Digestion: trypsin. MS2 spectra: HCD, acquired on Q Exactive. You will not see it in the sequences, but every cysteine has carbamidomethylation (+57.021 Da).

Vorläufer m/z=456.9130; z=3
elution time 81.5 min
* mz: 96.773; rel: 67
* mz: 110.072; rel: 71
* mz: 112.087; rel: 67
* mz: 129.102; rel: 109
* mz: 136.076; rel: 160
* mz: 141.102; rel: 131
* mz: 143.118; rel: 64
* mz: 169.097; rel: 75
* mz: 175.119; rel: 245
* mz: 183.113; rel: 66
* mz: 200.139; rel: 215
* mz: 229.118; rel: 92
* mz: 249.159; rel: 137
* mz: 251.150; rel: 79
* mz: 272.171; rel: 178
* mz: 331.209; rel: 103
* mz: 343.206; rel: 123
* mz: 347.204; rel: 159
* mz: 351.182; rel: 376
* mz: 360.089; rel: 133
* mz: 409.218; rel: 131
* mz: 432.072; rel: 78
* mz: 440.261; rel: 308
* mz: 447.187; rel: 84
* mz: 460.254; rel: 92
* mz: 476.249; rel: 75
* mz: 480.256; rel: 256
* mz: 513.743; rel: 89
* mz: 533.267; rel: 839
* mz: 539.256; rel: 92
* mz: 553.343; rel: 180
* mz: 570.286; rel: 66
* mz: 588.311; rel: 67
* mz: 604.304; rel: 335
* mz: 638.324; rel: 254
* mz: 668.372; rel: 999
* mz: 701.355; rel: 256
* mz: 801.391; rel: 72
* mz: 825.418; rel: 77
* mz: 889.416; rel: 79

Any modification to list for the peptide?
No, there is none to report.

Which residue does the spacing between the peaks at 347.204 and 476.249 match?
Gap: 129.045 | Match: glutamate (E) | Residue mass: 129.043

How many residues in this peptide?
It contains 13 residues.

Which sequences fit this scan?
RPSVLDPAGEATR 0.99

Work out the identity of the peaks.
668.372 [b6]; 533.267 [y5]; 351.182 [y7++]; 604.304 [y6]; 440.261 [b4]; 701.355 [y7]; 175.119 [y1]; 553.343 [b5]; 347.204 [y3]; 141.102 [internal PA-CO]; 229.118 [internal LD]; 476.249 [y4]; 169.097 [internal PA]; 112.087 [R-NH3 immonium]

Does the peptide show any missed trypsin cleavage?
There are none.

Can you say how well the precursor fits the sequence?
Against the calculated m/z of 456.9125, the error is +1.1 ppm.